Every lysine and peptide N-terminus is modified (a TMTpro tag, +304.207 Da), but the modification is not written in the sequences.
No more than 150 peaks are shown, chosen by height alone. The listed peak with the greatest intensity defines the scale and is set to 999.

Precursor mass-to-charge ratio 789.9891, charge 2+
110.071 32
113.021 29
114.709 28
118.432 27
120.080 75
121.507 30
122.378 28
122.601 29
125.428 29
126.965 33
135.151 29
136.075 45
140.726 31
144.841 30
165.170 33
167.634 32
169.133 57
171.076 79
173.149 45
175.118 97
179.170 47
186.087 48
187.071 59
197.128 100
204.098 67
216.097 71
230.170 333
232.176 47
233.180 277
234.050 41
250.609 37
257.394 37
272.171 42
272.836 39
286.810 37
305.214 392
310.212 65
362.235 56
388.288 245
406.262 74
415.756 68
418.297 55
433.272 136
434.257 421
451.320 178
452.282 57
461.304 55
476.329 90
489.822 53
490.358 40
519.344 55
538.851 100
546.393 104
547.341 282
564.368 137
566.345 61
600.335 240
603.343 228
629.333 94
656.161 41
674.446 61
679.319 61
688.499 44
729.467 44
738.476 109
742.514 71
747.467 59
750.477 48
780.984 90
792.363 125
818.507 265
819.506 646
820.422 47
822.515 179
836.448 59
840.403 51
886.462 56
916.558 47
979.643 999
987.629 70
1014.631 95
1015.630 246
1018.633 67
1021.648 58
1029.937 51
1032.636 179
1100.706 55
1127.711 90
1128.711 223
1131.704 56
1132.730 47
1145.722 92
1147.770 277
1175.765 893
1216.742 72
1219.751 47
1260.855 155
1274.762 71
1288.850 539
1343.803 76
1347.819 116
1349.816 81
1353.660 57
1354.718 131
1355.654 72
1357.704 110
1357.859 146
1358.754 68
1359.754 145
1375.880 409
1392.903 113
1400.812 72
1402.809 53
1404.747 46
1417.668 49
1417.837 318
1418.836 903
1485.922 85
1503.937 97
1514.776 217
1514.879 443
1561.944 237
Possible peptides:
  ELKPVLSQG (99%)
Modifications: only the fixed ones
Elemental formula: C59[13C]14H125N13[15N]4O20
Calculated monoisotopic mass: 1577.9638 Da
Matched intensity: 38%
From protein: AP-3 complex subunit beta-1 (Ap3b1, Q9Z1T1)
Protein's organism: Mus musculus
Order not fixed by the main ion series: none
Peaks accounted for:
m/z 979.643: b3
m/z 1175.765: b5
m/z 1288.850: b6
m/z 434.257: b1
m/z 1375.880: b7
m/z 305.214: cleaved tag
m/z 547.341: b2
m/z 1147.770: a5
m/z 600.335: y6
m/z 1032.636: y7
m/z 1260.855: a6
m/z 1357.859: b7-H2O
m/z 538.851: b4++
m/z 1503.937: b8
m/z 1014.631: y7-H2O
m/z 1145.722: y8
m/z 780.984: prec-H2O++
m/z 1127.711: y8-H2O
m/z 1485.922: b8-H2O
m/z 406.262: a1
m/z 742.514: LKPV internal
m/z 204.098: y2
m/z 310.212: PVL internal
m/z 187.071: y2-NH3
m/z 519.344: a2
m/z 186.087: y2-H2O
m/z 135.151: tag reporter

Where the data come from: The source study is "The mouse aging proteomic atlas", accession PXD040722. In terms of species, the sample is from Mus musculus. The sample: strain: C57BL/6J; genotype: wild type; mixed in run: ages 6, 15, 24 and 30 months. The protease used was trypsin. Instrument for these spectra: Orbitrap Fusion Lumos.